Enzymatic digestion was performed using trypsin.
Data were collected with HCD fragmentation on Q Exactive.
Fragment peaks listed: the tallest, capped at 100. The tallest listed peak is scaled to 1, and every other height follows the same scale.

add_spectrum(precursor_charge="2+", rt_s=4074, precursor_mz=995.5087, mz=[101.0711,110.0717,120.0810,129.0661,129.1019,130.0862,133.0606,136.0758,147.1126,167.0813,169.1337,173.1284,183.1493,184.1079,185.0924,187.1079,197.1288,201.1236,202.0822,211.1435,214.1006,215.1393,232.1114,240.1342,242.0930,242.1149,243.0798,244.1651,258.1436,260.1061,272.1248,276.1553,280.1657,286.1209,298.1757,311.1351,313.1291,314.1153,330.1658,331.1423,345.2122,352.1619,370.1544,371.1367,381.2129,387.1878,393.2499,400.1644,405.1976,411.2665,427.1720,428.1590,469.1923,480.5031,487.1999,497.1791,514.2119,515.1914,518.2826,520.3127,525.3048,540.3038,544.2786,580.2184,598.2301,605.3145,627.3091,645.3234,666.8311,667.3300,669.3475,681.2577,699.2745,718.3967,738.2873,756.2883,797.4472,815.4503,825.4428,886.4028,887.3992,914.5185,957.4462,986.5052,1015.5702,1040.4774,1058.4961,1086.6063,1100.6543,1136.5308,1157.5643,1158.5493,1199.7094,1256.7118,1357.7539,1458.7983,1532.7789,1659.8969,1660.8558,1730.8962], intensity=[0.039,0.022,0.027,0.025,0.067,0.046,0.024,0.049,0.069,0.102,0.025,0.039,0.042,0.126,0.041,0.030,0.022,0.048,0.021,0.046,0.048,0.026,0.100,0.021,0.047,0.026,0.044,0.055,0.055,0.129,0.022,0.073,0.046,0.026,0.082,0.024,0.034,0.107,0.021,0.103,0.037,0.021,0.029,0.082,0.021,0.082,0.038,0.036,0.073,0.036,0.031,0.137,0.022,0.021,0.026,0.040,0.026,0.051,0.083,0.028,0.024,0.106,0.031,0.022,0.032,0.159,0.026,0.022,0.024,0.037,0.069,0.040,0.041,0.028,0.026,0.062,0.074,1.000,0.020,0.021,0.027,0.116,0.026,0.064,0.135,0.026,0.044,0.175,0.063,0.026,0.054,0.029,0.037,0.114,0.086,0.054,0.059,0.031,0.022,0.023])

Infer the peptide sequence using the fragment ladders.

Precursor m/z = 995.5087, charge = 2+, neutral mass = 1989.003 Da.

The y series is read from the C-terminus and starts from water plus a proton (19.018):
y1 147.1126: +128.0948 = K
y2 276.1553: +129.0427 = E
y3 405.1976: +129.0423 = E
y4 518.2826: +113.0850 = L/I
y5 605.3145: +87.0319 = S
y6 718.3967: +113.0822 = L/I
y7 815.4503: +97.0536 = P
y8 914.5185: +99.0682 = V
y9 1015.5702: +101.0517 = T
y10 1086.6063: +71.0361 = A
y12 1256.7118: +170.1055 = a gap (could be A + V, or G + L/I, in either order)
y13 1357.7539: +101.0421 = T
y14 1458.7983: +101.0444 = T
y(n) 1730.8962: +272.0979 = a stretch that the mass alone does not identify
Step from the last y ion to MH+: 259.11 = a gap (could be C + R, or M + Q, in either order)

b ladder, starting at 1.007 for a proton, read from the N-terminus:
b2 260.1061: +259.0988 = a gap (could be C + R, or M + Q, in either order)
b3 331.1423: +71.0362 = A

The complement of y 1458.7983 lies 201.08 from b 331.1423: a gap (could be N + S, in either order)

Result: [259.0988]A[201.08]TT[170.1055]ATVPLSLEEK, incomplete where a mass is shown. Read L as L or I.

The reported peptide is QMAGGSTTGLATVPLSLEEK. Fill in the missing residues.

259.0988: QM, 259.099 by calculation
201.08: GGS, 201.075 by calculation
170.1055: GL, 170.106 by calculation
Its calculated mass is 1989.009 Da, and the precursor gives 1989.003.

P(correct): 0.99
Annotated peaks:
147.1126  y1 +K
276.1553  y2 +E
405.1976  y3 +E
518.2826  y4 +L
605.3145  y5 +S
718.3967  y6 +L
815.4503  y7 +P
914.5185  y8 +V
1015.5702  y9 +T
1086.6063  y10 +A
1256.7118  y12 +GL
1357.7539  y13 +T
1458.7983  y14 +T
1659.8969  y17 +GGS
1730.8962  y18 +A
260.1061  b2 +QM
331.1423  b3 +A
129.1019  y1-18
130.0862  y1-17
258.1436  y2-18
387.1878  y3-18
797.4472  y7-18
242.0930  b2-18
243.0798  b2-17
313.1291  b3-18
314.1153  b3-17
370.1544  b4-18
371.1367  b4-17
427.1720  b5-18
428.1590  b5-17
514.2119  b6-18
515.1914  b6-17
886.4028  b10-18
887.3992  b10-17
957.4462  b11-18
1058.4961  b12-18
1157.5643  b13-18
1158.5493  b13-17
101.0711  a1
232.1114  a2
986.5052  precursor-18^2
129.0661  AG internal
169.1337  VP-28 internal
173.1284  TV-28 internal
183.1493  PL-28 internal
197.1288  VP internal
201.1236  TV internal
202.0822  GGS internal
211.1435  PL internal
280.1657  TVP-18 internal
298.1757  TVP internal
330.1658  SLE internal
540.3038  PLSLE internal
669.3475  PLSLEE internal